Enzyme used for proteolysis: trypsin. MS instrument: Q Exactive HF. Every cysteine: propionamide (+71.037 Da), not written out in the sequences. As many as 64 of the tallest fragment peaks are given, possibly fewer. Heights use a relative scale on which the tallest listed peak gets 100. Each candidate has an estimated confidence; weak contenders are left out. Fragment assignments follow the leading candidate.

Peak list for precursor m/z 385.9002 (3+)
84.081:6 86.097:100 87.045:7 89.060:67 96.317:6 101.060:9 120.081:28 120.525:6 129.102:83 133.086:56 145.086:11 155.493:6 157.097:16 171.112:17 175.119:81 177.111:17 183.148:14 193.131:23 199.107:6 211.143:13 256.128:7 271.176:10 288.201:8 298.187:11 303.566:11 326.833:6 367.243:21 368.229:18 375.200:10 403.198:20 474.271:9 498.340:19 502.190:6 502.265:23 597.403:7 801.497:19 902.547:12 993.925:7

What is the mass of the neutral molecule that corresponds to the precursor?
1154.679 Da, i.e. (m/z − 1.00728) × 3.

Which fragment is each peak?
imm L/I 86.097
a2 129.102
y1 175.119
imm F 120.081
y3++ 193.131
PTGFV internal 502.265
y3-H2O 367.243
PTGF internal 403.198
y4 498.340
y7 801.497
y3-NH3 368.229
PT-CO internal 171.112
b2 157.097
LP-CO internal 183.148
LP internal 211.143
y8 902.547
y2-NH3 271.176
y2 288.201
PTG internal 256.128
y5 597.403
PT internal 199.107

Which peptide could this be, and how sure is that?
GVPTGFVLPIR
ID confidence: 99%

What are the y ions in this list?
y1, y2, y3, y4, y5, y7 and y8.

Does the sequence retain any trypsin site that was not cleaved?
Missed sites: 0.

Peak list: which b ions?
b2.